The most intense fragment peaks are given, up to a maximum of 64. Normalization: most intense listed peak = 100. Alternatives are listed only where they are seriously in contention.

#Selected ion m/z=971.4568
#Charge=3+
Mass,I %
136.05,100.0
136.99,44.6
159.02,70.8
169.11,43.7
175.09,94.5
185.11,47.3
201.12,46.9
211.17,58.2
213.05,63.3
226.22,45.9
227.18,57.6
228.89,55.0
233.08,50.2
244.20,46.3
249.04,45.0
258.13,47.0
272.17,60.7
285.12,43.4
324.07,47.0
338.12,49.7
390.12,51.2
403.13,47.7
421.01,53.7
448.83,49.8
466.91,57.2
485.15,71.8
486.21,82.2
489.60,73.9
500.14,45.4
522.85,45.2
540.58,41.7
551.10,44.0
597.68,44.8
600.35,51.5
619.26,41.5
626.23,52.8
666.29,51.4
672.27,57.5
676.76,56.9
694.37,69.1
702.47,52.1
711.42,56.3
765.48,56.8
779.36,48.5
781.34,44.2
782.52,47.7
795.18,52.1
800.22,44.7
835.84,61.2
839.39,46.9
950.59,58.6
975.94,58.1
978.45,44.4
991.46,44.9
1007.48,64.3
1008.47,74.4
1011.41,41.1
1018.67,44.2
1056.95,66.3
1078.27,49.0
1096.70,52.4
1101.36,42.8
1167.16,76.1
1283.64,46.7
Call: no confident match
Measured neutral mass: 2911.349 Da

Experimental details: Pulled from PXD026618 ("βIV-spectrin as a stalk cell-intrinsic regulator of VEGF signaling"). Sample organism: Mus musculus. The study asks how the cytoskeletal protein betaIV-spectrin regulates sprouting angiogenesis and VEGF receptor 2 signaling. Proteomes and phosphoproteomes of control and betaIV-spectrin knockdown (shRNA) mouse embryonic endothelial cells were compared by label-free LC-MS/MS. Sample conditions: material: endothelial cells. These spectra were measured on Orbitrap Fusion Lumos. Expect fragment mass errors of up to 0.5 m/z.